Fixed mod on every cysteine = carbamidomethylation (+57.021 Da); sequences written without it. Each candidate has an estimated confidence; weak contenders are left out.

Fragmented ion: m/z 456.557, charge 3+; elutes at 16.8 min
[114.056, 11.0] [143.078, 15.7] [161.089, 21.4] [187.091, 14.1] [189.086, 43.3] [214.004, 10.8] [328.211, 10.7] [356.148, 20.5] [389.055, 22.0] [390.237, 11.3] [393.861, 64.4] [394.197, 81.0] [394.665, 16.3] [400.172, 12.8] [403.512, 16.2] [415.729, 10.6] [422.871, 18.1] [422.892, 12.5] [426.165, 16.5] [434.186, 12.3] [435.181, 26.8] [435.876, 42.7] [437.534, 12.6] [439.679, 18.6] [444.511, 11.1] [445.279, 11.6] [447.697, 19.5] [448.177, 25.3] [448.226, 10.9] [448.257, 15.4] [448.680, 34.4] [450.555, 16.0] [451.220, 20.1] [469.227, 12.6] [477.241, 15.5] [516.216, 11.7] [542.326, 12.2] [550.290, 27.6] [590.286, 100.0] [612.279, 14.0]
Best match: TSPEELVNDHAR
Certainty: 0.90
Modifications: none; Calculated mass: 1366.6477 Da; Explained intensity: 45%; Bonds covered: 4 of 11; Stretches of unproven order: P3-E4, E5-V7, N8-R12
Fragment annotation: y10++ 590.29 | y10+++ isotope 394.20 | y10+++ 393.86 | b2 189.09 | a2 161.09 | internal PEE 356.15 | y11+++ 422.87 | precursor-H2O+++ 450.56 | y8++ 477.24 | y5 612.28 | internal PEEL 469.23

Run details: In terms of species, the sample is from Homo sapiens. Conditions of this sample: strain: HepaRG; material: differentiated HepaRG cells. The protease used was trypsin. Note that the instrument was 6550 iFunnel Q-TOF LC/MS.